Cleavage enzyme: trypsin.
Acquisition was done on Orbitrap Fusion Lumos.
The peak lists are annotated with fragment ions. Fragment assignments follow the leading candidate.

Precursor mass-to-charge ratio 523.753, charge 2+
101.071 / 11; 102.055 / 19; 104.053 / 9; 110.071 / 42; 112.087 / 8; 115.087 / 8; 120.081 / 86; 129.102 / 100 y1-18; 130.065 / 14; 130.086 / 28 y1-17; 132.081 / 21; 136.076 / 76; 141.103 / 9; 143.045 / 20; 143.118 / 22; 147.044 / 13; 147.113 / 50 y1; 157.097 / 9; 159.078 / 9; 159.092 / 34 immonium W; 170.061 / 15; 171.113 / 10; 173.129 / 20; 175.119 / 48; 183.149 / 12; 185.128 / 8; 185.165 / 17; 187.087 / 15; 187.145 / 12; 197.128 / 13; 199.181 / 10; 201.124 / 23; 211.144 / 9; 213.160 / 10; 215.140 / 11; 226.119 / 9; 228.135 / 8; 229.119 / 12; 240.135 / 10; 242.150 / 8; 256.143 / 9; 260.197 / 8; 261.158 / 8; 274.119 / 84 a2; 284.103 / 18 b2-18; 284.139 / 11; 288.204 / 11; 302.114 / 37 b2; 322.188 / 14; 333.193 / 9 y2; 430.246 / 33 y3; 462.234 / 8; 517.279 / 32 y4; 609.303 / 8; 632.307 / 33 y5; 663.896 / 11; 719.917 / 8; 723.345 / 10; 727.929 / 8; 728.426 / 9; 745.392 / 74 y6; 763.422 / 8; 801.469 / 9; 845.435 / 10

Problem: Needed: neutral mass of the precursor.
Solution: Computed: 1045.491 Da. Method: (m/z − 1.00728) × 2.

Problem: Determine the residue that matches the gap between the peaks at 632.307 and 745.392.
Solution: Measured gap 113.085 versus residue mass 113.084: a match to leucine or isoleucine (L/I).

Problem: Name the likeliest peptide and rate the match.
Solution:
  DWLDSPWK (confident)

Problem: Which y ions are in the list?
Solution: y1, y2, y3, y4, y5 and y6.

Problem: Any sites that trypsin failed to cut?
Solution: No, none.